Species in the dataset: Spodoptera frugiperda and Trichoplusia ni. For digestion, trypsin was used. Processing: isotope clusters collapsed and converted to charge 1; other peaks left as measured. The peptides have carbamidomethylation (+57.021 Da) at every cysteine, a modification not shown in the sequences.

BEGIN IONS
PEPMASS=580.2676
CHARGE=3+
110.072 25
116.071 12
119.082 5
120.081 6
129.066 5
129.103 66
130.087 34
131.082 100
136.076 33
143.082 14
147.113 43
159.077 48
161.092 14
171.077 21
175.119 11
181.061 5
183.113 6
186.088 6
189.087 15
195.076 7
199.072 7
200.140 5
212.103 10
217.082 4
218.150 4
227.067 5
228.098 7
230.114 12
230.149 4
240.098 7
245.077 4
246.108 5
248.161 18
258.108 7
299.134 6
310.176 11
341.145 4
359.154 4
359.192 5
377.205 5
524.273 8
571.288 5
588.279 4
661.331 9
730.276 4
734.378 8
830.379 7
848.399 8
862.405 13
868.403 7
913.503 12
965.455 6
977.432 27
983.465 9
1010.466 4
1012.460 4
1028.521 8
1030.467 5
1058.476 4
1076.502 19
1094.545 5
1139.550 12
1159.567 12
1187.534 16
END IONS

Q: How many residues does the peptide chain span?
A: Residue count: 16.

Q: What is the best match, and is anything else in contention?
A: SASTSTQVDSNHFETK
P(correct): 0.99

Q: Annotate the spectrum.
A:
* 110.072 = H immonium
* 116.071 = y2-17^2
* 120.081 = F immonium
* 129.103 = y1-18
* 130.087 = y1-17
* 131.082 = a2
* 147.113 = y1
* 159.077 = b2
* 161.092 = internal ST-28
* 171.077 = internal ST-18
* 189.087 = internal ST
* 212.103 = internal TQ-18
* 228.098 = b3-18
* 230.114 = internal TQ
* 230.149 = y2-18
* 246.108 = b3
* 248.161 = y2
* 359.192 = y3-18
* 377.205 = y3
* 524.273 = y4
* 661.331 = y5
* 862.405 = y7
* 977.432 = y8
* 1076.502 = y9
* 1187.534 = y10-17

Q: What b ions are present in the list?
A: b2 and b3.

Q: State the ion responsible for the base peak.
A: For m/z 131.082, the assignment is a2: the first 2 residues (SA), charge 1+, minus CO.

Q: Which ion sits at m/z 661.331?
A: The annotation at m/z 661.331 is y5, which stands for the last 5 residues (HFETK), charge 1+.

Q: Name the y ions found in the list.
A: y1, y2, y3, y4, y5, y7, y8 and y9.